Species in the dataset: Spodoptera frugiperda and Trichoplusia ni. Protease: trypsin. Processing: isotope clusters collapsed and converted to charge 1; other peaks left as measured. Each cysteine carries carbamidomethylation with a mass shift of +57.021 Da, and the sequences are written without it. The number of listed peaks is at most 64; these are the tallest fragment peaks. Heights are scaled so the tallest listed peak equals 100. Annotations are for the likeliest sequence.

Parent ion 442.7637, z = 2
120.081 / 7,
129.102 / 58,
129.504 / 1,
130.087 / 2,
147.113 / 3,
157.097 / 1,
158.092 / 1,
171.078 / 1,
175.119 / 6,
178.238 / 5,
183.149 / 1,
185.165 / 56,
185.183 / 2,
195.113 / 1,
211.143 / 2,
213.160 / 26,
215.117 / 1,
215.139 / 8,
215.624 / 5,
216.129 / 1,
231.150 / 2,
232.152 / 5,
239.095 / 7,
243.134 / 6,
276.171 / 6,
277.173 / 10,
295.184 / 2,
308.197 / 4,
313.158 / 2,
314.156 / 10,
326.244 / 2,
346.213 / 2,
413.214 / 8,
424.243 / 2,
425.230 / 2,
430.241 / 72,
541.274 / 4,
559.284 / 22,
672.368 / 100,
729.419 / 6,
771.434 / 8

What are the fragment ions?
175.119 -> y1 | 430.241 -> y4 | 215.624 -> y4++ | 559.284 -> y5 | 672.368 -> y6 | 771.434 -> y7 | 213.160 -> b2 | 326.244 -> b3 | 158.092 -> y1-NH3 | 215.117 -> y2-NH3 | 413.214 -> y4-NH3 | 541.274 -> y5-H2O | 185.165 -> a2 | 215.139 -> internal LE-CO | 243.134 -> internal LE

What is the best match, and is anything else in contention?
{"LVLEPTGR": "98%"}

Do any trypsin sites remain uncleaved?
None were missed.